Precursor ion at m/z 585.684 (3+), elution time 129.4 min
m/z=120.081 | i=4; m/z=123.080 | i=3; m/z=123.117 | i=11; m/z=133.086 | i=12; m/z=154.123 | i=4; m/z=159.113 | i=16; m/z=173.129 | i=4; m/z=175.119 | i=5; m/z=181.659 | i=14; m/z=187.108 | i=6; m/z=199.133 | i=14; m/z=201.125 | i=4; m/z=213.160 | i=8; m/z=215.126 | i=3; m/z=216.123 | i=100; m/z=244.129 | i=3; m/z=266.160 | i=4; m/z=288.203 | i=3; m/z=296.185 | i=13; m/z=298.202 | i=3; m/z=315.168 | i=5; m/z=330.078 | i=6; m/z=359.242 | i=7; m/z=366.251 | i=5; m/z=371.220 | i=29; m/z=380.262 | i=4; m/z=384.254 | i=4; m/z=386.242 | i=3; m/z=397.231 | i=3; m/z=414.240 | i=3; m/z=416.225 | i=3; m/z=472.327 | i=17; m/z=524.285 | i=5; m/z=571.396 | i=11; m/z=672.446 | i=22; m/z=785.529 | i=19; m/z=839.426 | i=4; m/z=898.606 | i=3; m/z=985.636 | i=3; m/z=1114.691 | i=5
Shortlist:
1. SVGAVGAVESILTVLALR (99%)
Molecular formula: C78H139N21O24
Intensity explained: 37%
Backbone bonds with an ion: 14 of 17
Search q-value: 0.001
From protein: 3-oxoacyl-[acyl-carrier-protein] synthase 2 (kasB, P9WQD7)
Neutral mass: 1754.030 Da
Specificity: one end was not made by the enzyme
Peak assignments:
175.119  y1
288.203  y2
359.242  y3
472.327  y4
571.396  y5
672.446  y6
785.529  y7
898.606  y8
985.636  y9
1114.691  y10
187.108  b2
244.129  b3
315.168  b4
414.240  b5
384.254  y7-H2O^2
524.285  b7-H2O
839.426  b10-H2O
159.113  a2
386.242  a5

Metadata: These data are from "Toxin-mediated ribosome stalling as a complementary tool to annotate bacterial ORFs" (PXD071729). The sample derives from Mycobacterium tuberculosis H37Rv. Proteolytic enzyme: trypsin. The experiment used Orbitrap Eclipse as its mass spectrometer.